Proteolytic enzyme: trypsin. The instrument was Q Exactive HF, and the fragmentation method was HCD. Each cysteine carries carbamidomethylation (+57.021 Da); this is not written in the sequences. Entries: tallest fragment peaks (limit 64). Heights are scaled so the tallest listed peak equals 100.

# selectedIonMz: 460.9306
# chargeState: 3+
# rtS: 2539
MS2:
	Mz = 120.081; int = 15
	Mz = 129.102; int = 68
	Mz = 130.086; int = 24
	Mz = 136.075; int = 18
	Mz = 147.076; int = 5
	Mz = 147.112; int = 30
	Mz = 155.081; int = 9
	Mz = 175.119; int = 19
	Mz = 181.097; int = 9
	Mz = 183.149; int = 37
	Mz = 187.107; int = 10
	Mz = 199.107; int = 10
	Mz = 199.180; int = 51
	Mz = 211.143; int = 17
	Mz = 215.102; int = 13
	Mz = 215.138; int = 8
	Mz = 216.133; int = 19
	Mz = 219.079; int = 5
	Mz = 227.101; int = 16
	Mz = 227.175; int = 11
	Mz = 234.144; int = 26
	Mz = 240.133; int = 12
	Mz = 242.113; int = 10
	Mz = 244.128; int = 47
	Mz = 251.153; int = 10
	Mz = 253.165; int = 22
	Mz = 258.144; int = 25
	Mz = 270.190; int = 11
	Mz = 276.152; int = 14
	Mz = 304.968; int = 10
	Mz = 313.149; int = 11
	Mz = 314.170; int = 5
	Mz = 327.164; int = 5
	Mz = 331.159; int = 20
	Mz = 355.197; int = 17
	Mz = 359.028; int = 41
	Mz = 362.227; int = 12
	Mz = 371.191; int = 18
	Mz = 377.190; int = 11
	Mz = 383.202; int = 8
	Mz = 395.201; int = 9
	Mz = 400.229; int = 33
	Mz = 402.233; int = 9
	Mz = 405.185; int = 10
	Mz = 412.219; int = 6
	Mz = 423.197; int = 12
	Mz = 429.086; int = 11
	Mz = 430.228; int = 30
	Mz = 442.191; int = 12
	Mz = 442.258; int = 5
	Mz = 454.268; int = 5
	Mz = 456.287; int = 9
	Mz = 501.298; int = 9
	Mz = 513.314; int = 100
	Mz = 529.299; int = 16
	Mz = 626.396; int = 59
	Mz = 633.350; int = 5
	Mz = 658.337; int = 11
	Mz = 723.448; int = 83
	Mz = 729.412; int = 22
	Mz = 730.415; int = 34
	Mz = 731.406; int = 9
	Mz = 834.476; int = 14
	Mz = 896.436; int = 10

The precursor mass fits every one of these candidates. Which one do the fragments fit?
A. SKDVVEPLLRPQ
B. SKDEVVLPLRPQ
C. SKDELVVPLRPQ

Option A, SKDVVEPLLRPQ. Matched b and y ions per candidate: 12 for A, 9 for B and 6 for C.

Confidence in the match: firm
Matched peaks: {"y1": 147.076, "b2-NH3": 199.107, "b2": 216.133, "y2-NH3": 227.101, "y2": 244.128, "b3-H2O": 313.149, "DVV internal": 314.170, "b3": 331.159, "y6²⁺": 362.227, "y3-NH3": 383.202, "y3": 400.229, "a4": 402.233, "b4-H2O": 412.219, "b4": 430.228, "a5": 501.298, "y4": 513.314, "b5": 529.299, "y5": 626.396, "b6": 658.337, "y6": 723.448, "y7-H2O": 834.476}